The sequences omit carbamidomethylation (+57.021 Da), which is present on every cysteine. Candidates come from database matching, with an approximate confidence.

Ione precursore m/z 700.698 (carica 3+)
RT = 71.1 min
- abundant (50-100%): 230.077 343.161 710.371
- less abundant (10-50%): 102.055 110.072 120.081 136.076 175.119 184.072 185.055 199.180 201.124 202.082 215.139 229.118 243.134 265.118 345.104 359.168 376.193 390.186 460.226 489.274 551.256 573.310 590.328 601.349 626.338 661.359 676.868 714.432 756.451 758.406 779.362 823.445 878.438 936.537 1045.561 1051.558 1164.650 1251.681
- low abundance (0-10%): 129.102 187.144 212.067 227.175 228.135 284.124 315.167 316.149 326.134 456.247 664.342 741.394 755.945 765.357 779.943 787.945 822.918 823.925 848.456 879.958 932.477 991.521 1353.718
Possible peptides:
1. NDLLEYTSLDLLHLGNNR (secure)
Elemental formula: C91H146N26O31
Calculated monoisotopic mass: 2099.0647 Da
Matched intensity: 66%
Bond coverage: 14 of 17
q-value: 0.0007
Protein match: SLIT and NTRK-like family, member 2 (Slitrk2, D3ZK41)
Measured neutral mass: 2099.072 Da
Order not shown by the fragments: N1-D2, G15-N17
Matched peaks:
  102.055 imm E
  110.072 imm H
  136.076 imm Y
  175.119 y1
  199.180 internal LL-CO
  201.124 internal SL
  202.082 a2
  212.067 b2-H2O
  215.139 internal LE-CO
  227.175 internal LL
  229.118 internal DL
  230.077 b2
  243.134 internal LE
  265.118 internal YT
  315.167 a3
  316.149 internal SLD
  326.134 b3-NH3
  343.161 b3
  456.247 b4
  460.226 y4
  573.310 y5
  626.338 y11^2
  676.868 y12^2
  710.371 y6
  758.406 y13^2
  822.918 y14^2
  823.445 y7
  936.537 y8
  1051.558 y9
  1164.650 y10
  1251.681 y11

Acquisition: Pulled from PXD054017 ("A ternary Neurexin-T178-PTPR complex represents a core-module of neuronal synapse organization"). Species listed for the study: Mus musculus and Rattus norvegicus. Sample conditions: genotype: T178B knockdown (shRNA); treatment: affinity purification with anti-PTPRS; method: Q Exactive HF-X, HCD top25. The protein sample was treated with trypsin for digestion.